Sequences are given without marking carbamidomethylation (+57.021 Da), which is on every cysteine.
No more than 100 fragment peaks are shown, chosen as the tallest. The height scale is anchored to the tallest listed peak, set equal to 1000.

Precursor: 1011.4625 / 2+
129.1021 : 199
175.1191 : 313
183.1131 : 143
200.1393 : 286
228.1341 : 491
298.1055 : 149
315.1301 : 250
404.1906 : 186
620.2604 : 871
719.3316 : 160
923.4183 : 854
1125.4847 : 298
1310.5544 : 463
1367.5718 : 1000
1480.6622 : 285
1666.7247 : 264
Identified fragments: {"175.1191": "y1 +R", "404.1906": "y3 +ND", "620.2604": "y5 +SE", "719.3316": "y6 +V", "923.4183": "y8 +GF", "1125.4847": "y10 +SD", "1310.5544": "y12 +GQ", "1367.5718": "y13 +G", "1480.6622": "y14 +L", "1666.7247": "y16 +GE", "228.1341": "b2 +NL", "200.1393": "a2", "315.1301": "internal-QGE"}
Candidate sequences:
* NLQGELGGQSDGFVSENDR (0.99)
Molecular formula: C82H128N26O34
Theoretical neutral mass: 2020.9086 Da
Mass error: +0.9 ppm
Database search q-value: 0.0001
Observed mass: 2020.910 Da

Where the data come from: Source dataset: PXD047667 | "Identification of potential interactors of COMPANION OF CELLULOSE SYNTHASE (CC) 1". Sample source (organism): Arabidopsis thaliana. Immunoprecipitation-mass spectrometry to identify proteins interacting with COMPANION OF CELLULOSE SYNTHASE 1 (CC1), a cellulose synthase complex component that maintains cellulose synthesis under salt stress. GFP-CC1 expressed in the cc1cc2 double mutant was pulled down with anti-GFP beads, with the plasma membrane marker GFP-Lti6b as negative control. Digest: trypsin. Instrument: Q Exactive HF, HCD.